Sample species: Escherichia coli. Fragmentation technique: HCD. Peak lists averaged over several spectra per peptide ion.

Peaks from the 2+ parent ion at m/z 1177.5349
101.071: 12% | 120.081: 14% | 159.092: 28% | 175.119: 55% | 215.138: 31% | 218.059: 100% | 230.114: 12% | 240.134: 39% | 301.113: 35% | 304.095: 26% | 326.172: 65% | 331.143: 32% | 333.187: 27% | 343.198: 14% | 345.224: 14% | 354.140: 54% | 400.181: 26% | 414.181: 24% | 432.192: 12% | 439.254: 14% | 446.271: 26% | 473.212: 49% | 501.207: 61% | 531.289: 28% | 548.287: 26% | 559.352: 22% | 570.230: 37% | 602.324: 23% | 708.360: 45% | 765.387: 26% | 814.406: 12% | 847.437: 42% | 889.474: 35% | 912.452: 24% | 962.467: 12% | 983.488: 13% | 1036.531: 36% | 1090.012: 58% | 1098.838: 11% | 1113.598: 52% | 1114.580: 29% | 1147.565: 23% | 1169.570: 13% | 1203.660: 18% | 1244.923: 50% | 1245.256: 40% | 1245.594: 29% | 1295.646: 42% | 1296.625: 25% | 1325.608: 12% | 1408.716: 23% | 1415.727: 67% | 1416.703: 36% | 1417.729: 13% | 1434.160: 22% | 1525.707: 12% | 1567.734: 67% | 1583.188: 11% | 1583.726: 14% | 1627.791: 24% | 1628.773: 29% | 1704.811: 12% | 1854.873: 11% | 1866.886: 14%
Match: Q[-17.0265]QGGFSAQPWDWAFYAEQVR
ID confidence: near certain
Modifications: cyclisation to pyroglutamate on Q1
Elemental formula: C110H144N28O31
From protein: Dipeptidyl carboxypeptidase (dcp, P24171)
Residues: 326-345
Species: Escherichia coli
Order not fixed by the main ion series: Q1-G4, S6-Q8, P9-D11, E17-V19
Interpreted peaks:
101.071: 12% immonium Q | 120.081: 14% immonium F | 159.092: 28% immonium W | 175.119: 55% y(1) | 215.138: 31% ? | 218.059: 100% ? | 230.114: 12% ? | 240.134: 39% ? | 301.113: 35% ? | 304.095: 26% ? | 326.172: 65% ? | 331.143: 32% ? | 333.187: 27% ? | 343.198: 14% ? | 345.224: 14% ? | 354.140: 54% b(4) | 400.181: 26% ? | 414.181: 24% ? | 432.192: 12% ? | 439.254: 14% ? | 446.271: 26% ? | 473.212: 49% a(5) | 501.207: 61% b(5) | 531.289: 28% y(4) | 548.287: 26% ? | 559.352: 22% ? | 570.230: 37% b(6)-H2O | 602.324: 23% y(5) | 708.360: 45% ? | 765.387: 26% y(6) | 814.406: 12% ? | 847.437: 42% ? | 889.474: 35% ? | 912.452: 24% y(7) | 962.467: 12% ? | 983.488: 13% y(8) | 1036.531: 36% ? | 1090.012: 58% ? | 1098.838: 11% ? | 1113.598: 52% ? | 1114.580: 29% ? | 1147.565: 23% ? | 1169.570: 13% y(9) | 1203.660: 18% ? | 1244.923: 50% ? | 1245.256: 40% ? | 1245.594: 29% ? | 1295.646: 42% ? | 1296.625: 25% ? | 1325.608: 12% ? | 1408.716: 23% ? | 1415.727: 67% ? | 1416.703: 36% ? | 1417.729: 13% ? | 1434.160: 22% ? | 1525.707: 12% ? | 1567.734: 67% y(12) | 1583.188: 11% ? | 1583.726: 14% ? | 1627.791: 24% ? | 1628.773: 29% ? | 1704.811: 12% ? | 1854.873: 11% ? | 1866.886: 14% ?